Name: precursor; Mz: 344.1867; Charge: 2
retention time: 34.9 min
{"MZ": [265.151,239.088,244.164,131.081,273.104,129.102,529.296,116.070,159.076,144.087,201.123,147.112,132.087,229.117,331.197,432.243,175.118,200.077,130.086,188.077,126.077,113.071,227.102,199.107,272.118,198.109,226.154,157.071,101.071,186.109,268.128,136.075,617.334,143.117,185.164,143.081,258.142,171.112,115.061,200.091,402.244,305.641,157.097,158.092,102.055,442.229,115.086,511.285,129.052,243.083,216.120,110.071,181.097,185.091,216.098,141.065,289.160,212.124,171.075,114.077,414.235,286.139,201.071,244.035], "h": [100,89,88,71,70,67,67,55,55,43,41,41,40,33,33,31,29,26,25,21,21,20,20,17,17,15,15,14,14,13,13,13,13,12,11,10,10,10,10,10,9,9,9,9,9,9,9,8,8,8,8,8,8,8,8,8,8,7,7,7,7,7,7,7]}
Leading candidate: ASPTSPK
Confidence: very strong
Other possibilities: none in contention
Chemical formula: C29H50N8O11; Theoretical neutral mass: 686.3599 Da; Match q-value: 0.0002; Observed mass: 686.359 Da; Residues whose order the peaks leave open: A1-S2
Explained peaks:
y1 +K	147.112
y2 +P	244.164
y3 +S	331.197
y4 +T	432.243
y5 +P	529.296
y5^2	265.151
b2 +AS	159.076
y1-H2O	129.102
y1-NH3	130.086
y2-H2O	226.154
y4-H2O	414.235
y5-H2O	511.285
b2-H2O	141.065
a2	131.081
internal SPT-H2O	268.128
internal SPT	286.139

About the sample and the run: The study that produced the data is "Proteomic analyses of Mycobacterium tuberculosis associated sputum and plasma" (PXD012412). Species in the dataset: Mycobacterium tuberculosis and Homo sapiens. The sample: extract: FASP tryptic digest. Proteins were digested with trypsin. Spectra from Q Exactive, fragmentation method HCD.